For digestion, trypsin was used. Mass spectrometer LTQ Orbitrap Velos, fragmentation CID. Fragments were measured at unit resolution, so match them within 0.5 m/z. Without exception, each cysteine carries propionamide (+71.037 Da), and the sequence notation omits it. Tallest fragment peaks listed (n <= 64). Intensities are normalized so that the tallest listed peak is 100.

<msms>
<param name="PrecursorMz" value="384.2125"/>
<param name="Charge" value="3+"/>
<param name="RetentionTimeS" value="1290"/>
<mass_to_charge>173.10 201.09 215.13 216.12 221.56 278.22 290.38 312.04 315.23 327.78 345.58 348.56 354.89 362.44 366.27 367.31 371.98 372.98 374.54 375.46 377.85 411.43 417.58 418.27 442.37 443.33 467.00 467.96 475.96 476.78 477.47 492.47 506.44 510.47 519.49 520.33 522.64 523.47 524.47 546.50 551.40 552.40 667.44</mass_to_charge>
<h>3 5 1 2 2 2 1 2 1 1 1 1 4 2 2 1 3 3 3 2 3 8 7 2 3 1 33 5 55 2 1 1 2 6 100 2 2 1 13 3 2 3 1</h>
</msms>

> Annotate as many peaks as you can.
442.37 -> y4; 354.89 -> y6^2; 411.43 -> y7^2; 475.96 -> y8^2; 519.49 -> y9^2; 201.09 -> b2; 467.00 -> y8-H2O^2

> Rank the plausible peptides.
* ISEIEHPAVR, confident

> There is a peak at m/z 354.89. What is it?
m/z 354.89, ion y6^2, the last 6 residues (EHPAVR), charge 2+.